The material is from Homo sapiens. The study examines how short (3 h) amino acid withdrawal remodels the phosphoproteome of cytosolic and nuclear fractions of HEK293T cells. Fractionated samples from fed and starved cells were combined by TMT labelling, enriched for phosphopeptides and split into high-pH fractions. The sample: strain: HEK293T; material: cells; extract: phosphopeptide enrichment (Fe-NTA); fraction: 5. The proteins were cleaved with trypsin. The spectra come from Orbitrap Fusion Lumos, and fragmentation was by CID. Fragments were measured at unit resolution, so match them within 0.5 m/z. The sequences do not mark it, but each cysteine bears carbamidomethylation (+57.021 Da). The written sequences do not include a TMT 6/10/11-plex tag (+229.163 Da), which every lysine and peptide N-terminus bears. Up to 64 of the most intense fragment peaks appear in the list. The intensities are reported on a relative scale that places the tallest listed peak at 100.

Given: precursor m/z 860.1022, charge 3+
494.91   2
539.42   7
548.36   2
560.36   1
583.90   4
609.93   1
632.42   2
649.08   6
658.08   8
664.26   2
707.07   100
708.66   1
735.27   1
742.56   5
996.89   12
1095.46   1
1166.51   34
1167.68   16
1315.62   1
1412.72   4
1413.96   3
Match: S(ph)PAVATSTAAPPPPSS(ph)PLPSK - 70% / S(ph)PAVATSTAAPPPPS(ph)SPLPSK - 15%
Too few site-determining ions to place the modification firmly.
Protein match: Ubiquitin-associated protein 2-like (UBAP2L, Q14157)
Annotated peaks (first sequence): b4 at 664.26, y11^2 at 707.07, b5 at 735.27, y12^2 at 742.56, b9 at 1095.46, b10 at 1166.51, b10 isotope at 1167.68, y10 at 1315.62, y11 at 1412.72